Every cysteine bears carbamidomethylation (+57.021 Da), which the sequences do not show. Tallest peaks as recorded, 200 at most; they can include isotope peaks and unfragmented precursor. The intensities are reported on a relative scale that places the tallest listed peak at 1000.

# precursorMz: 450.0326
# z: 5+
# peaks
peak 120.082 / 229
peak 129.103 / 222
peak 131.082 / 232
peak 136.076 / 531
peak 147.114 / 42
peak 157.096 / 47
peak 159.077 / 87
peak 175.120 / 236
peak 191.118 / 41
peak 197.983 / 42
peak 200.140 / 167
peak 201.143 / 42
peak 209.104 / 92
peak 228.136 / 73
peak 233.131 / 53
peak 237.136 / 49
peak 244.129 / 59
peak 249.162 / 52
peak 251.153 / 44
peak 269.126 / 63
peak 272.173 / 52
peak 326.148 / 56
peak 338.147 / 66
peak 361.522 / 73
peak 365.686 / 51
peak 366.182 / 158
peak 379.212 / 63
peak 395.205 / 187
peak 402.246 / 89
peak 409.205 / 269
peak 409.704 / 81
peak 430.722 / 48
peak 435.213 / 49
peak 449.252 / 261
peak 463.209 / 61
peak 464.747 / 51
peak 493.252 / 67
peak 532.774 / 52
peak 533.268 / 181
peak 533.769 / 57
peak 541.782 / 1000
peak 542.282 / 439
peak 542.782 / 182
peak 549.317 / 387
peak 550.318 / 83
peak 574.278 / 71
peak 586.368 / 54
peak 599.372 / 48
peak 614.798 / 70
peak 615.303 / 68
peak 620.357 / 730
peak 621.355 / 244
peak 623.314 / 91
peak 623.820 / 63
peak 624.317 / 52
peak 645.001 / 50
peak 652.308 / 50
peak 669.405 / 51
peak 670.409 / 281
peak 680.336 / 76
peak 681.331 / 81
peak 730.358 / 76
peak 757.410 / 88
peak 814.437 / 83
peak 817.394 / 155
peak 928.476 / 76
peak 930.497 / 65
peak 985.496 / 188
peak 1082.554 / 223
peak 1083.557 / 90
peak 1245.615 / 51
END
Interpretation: ASGVAHEVHIYPGNGHAFLNR
Est. probability: 99%
Modified residues: none; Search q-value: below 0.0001; Measured neutral mass: 2245.127 Da; Order taken from the database: A1-S2, G3-E7, V8-I10, L19-N20
Assignments: 541.782 y10²⁺; 620.357 y5; 136.076 immonium Y; 542.282 y10²⁺ isotope; 549.317 y4; 621.355 y5 isotope; 175.120 y1; 131.082 a2; 120.082 immonium F; 1082.554 y10; 129.103 internal GV-CO; 985.496 y9; 542.782 y10²⁺ 2nd isotope; 533.268 y10-NH3²⁺; 200.140 internal LN-CO; 366.182 internal HEV; 209.104 internal AH; 623.314 y11²⁺; 1083.557 y10 isotope; 402.246 y3; 757.410 y6; 159.077 b2; 814.437 y7; 550.318 y4 isotope; 928.476 y8; 228.136 internal LN; 361.522 y10³⁺; 614.798 y11-NH3²⁺; 615.303 y11-NH3²⁺ isotope; 493.252 y9²⁺; 338.147 internal AHE; 269.126 internal PGN; 623.820 y11²⁺ isotope; 379.212 y6²⁺; 463.209 internal PGNGH; 244.129 internal SGV; 533.769 y10-NH3²⁺ isotope; 326.148 internal PGNG; 624.317 a7; 1245.615 y11; 464.747 y8²⁺; 652.308 b7; 237.136 internal VH; 157.096 internal GV; 251.153 internal HI; 201.143 internal LN-CO isotope

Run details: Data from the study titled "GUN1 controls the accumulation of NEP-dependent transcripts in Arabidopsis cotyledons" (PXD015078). organism=Arabidopsis thaliana. The sample: strain: Col-0; genotype: wild type; material: seedlings (cotyledons); treatment: lincomycin; time: 6 days after sowing; extract: soluble protein fraction. The digestion used trypsin. Run on Q Exactive.